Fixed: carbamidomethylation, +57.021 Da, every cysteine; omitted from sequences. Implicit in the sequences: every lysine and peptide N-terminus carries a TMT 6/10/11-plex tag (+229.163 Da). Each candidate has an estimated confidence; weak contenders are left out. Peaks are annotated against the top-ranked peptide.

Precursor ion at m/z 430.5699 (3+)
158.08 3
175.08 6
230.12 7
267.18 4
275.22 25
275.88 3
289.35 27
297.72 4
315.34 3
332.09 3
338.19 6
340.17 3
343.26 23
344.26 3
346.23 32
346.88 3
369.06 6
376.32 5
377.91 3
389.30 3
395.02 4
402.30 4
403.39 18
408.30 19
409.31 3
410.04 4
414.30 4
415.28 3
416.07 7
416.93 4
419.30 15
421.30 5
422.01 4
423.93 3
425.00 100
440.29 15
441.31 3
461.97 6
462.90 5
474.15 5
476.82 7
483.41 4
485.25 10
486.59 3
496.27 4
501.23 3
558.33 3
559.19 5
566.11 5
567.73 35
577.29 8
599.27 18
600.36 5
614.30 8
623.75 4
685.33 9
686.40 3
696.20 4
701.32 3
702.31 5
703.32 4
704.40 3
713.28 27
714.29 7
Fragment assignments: {"y1-NH3": 158.08, "y1": 175.08, "b3 2+": 289.35, "y2": 338.19, "b1": 343.26, "b4 2+": 346.23, "b5 2+": 403.39, "b2": 440.29, "b2 iso1": 441.31, "y3": 485.25, "b3": 577.29, "y4": 599.27, "y4 iso1": 600.36, "y5": 713.28, "y5 iso1": 714.29}
Shortlist: {"IPHNNFYR": 0.99}
Modified residues: only the fixed ones
Calculated monoisotopic mass: 1288.6879 Da
Precursor error: -0.1 ppm
Explained intensity: 35%
Backbone bonds with an ion: 7 of 7
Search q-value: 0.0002
Precursor neutral mass: 1288.688 Da
Order taken from the database: none

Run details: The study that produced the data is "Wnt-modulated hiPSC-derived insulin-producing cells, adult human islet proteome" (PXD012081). The sample was sourced from Homo sapiens. Proteins were digested with trypsin. Data were collected with CID fragmentation on Orbitrap Fusion. Low-resolution MS/MS; allow 0.5 m/z on fragment masses.